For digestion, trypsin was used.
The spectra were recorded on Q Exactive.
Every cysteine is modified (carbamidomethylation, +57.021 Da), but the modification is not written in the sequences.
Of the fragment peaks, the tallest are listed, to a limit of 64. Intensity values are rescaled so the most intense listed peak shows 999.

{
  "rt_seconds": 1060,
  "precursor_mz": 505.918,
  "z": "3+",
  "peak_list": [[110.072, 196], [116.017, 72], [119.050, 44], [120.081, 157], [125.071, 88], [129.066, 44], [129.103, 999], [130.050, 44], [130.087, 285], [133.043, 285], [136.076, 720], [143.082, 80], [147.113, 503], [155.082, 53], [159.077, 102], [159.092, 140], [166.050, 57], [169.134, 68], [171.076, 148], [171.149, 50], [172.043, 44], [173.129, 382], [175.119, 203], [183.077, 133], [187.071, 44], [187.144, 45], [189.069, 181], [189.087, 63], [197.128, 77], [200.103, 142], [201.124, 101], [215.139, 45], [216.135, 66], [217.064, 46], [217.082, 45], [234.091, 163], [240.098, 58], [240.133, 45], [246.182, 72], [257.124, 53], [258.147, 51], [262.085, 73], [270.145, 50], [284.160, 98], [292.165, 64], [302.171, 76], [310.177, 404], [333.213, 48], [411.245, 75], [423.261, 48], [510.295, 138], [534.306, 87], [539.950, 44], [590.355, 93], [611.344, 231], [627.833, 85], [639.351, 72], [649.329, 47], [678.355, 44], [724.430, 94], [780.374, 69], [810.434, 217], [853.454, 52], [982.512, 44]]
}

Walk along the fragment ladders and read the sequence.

The neutral mass calculated from the precursor m/z 505.918 and charge 3+ is 1514.732 Da.

y-ion ladder, read starting at the C-terminus, from H2O plus a proton (19.018):
y1 147.113: +128.095 = K
y2 310.177: +163.064 = Y
y3 423.261: +113.084 = L/I
y4 510.295: +87.034 = S
y5 611.344: +101.049 = T
y6 724.430: +113.086 = L/I
y7 853.454: +129.024 = E
y8 982.512: +129.058 = E
Final y -> MH+: 533.23 = an open gap

The steps fix [533.23 Da]EELTSLYK, where a mass stands for residues that they leave open. Leu and Ile weigh the same, so both are written L.

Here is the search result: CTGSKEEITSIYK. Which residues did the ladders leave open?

C[+57.0215]TGSK accounts for the 533.23 gap (calc. 533.227).
The whole peptide comes to 1514.729 Da, against 1514.732 measured.

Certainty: 99%
Annotation:
y1-H2O: 129.103
y1-NH3: 130.087
a1: 133.043
immonium Y: 136.076
y1: 147.113
a2: 234.091
b2: 262.085
int ITS-H2O: 284.160
y2-H2O: 292.165
int ITS: 302.171
y2: 310.177
y3: 423.261
y4: 510.295
y5: 611.344
y11^2: 627.833
y12^2: 678.355
y6: 724.430
y7: 853.454
y8: 982.512